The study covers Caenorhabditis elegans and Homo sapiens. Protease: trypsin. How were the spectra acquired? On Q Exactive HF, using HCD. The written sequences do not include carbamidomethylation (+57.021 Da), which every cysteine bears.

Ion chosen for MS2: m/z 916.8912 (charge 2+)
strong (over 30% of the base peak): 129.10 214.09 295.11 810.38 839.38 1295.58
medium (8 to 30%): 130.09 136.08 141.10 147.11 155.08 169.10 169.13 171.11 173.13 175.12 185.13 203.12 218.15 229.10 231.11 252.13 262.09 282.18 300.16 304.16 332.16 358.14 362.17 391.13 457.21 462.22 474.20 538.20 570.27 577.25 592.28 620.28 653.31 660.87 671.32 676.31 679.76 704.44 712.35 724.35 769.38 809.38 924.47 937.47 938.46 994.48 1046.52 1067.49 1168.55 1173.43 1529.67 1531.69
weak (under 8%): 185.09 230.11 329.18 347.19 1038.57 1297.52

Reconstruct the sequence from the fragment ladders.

The precursor at m/z 916.8912 with charge 2+ has a neutral mass of 1831.768 Da.

y ladder from the C-terminus, baseline water + proton = 19.018:
y1 147.11: +128.09 = K
y2 218.15: +71.04 = A
y3 347.19: +129.04 = E
y4 462.22: +115.03 = D
y5 577.25: +115.03 = D
y6 676.31: +99.06 = V
y7 839.38: +163.07 = Y
y8 938.46: +99.08 = V
y9 1067.49: +129.03 = E
y11 1295.58: +228.09 = a gap that may be M + P, or N + N (this step gives no order)
The gap from the last y ion to the whole peptide (MH+) is 537.20, which corresponds to an unresolved gap

b ions: N-terminus first, starting mass one proton (1.007):
b2 295.11: +294.10 = a gap that may be F + M(+15.99), or M + Y (this step gives no order)
b4 538.20: +243.09 = a gap that may be D + Q, or E + N, or G + W (this step gives no order)

Putting the steps together: <gap 294.10><gap 243.09><gap 228.09>EVYVDDEAK. This is not a full sequence.

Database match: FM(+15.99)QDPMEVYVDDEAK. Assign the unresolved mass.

294.10 = FM(+15.99) (calculated 294.104)
243.09 = QD (calculated 243.086)
228.09 = PM (calculated 228.093)
The peptide's calculated mass is 1831.764 Da.

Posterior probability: 0.99
Annotated peaks:
147.11 → y1
218.15 → y2
347.19 → y3
462.22 → y4
577.25 → y5
676.31 → y6
839.38 → y7
938.46 → y8
1067.49 → y9
1295.58 → y11
295.11 → b2
538.20 → b4
129.10 → y1-H2O
130.09 → y1-NH3
329.18 → y3-H2O
231.11 → b2-CH4SO
474.20 → b4-CH4SO
358.14 → int. PME
391.13 → int. M(+15.99)QD
457.21 → int. PMEV
136.08 → immonium Y